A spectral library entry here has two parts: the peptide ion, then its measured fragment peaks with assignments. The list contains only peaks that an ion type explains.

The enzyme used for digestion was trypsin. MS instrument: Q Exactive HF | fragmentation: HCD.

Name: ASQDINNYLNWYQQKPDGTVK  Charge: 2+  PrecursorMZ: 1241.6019
m/z: 101.071; Int: 0.26 (Imm-Q)
m/z: 129.102; Int: 0.20 (y1-H2O)
m/z: 136.076; Int: 0.14 (Imm-Y)
m/z: 147.113; Int: 0.14 (y1)
m/z: 244.093; Int: 0.27 (QD internal)
m/z: 246.181; Int: 0.13 (y2)
m/z: 270.108; Int: 0.08 (b3-NH3)
m/z: 292.129; Int: 0.09 (YQ internal)
m/z: 331.124; Int: 0.19 (SQD internal)
m/z: 384.152; Int: 0.08 (b4-H2O)
m/z: 386.240; Int: 0.11 (y4-H2O)
m/z: 392.156; Int: 0.14 (NNY internal)
m/z: 402.162; Int: 0.48 (b4)
m/z: 404.249; Int: 0.45 (y4)
m/z: 470.227; Int: 0.11 (PDGTV internal)
m/z: 497.232; Int: 0.08 (b5-H2O)
m/z: 505.240; Int: 0.08 (INNY internal)
m/z: 515.247; Int: 0.10 (b5)
m/z: 598.318; Int: 0.10 (y6-H2O)
m/z: 616.331; Int: 1.00 (y6)
m/z: 726.298; Int: 0.09 (b7-NH3)
m/z: 744.430; Int: 0.22 (y7)
m/z: 872.476; Int: 0.10 (y8)
m/z: 906.395; Int: 0.13 (b8)
m/z: 983.512; Int: 0.12 (y9-NH3)
m/z: 984.493; Int: 0.08 (y16++)
m/z: 1163.610; Int: 0.32 (y10)
m/z: 1233.082; Int: 0.14 (p-NH3++)
m/z: 1349.673; Int: 0.14 (y11)
m/z: 1463.714; Int: 0.21 (y12)
m/z: 1576.793; Int: 0.16 (y13)
Confidence: 0.99